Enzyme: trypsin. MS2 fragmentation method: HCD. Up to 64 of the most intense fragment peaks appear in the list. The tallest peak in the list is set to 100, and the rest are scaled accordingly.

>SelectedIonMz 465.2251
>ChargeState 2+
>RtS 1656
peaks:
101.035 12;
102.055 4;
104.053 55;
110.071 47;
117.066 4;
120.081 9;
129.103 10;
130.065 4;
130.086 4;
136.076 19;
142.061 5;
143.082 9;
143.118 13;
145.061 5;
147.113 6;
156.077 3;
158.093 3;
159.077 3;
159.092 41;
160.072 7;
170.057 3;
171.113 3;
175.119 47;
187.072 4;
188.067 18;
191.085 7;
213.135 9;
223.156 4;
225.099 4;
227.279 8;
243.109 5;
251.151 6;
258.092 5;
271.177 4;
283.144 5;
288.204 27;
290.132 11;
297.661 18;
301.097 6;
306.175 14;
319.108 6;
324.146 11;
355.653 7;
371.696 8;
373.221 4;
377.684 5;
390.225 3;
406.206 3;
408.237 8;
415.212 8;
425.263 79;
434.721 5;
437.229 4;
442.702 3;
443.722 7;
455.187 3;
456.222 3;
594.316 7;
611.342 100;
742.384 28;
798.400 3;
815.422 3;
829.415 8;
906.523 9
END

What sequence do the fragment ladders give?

A neutral mass of 928.436 Da follows from the precursor at m/z 465.2251 with charge 2+.

y series, read from the C-terminus, starting from water plus a proton (19.018):
y1 175.119: +156.101 = R
y2 288.204: +113.085 = L/I
y3 425.263: +137.059 = H
y4 611.342: +186.079 = W
y5 742.384: +131.042 = M
y6 829.415: +87.031 = S
MH+ minus the last y ion: 100.03 = G with the terminal +43.01

In the b series, reading runs from the N-terminus and begins at a proton (1.007):
b1 101.035: +100.028 = G with the terminal +43.01
b2 188.067: +87.032 = S
b3 319.108: +131.041 = M

For the matched peptide, [Carbamyl]-GSMWHIR, the calculated mass is 928.434 Da. Note that the steps do not separate L from I.

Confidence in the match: 85%
Marked peaks: y1+ 175.119; y2+ 288.204; y3+ 425.263; y4+ 611.342; y4++ 306.175; y5+ 742.384; y5++ 371.696; y6+ 829.415; y6++ 415.212; b1+ 101.035; b2+ 188.067; b3+ 319.108; y1-NH3+ 158.093; y2-NH3+ 271.177; y3-NH3+ 408.237; y4-NH3+ 594.316; y4-NH3++ 297.661; y6-H2O++ 406.206; b2-H2O+ 170.057; b3-H2O+ 301.097; a2+ 160.072; precursor-H2O++ 456.222; internal HI-CO 223.156; internal HI 251.151; internal WH 324.146; internal WHI 437.229; internal MWH 455.187; immonium M 104.053; immonium H 110.071; immonium W 159.092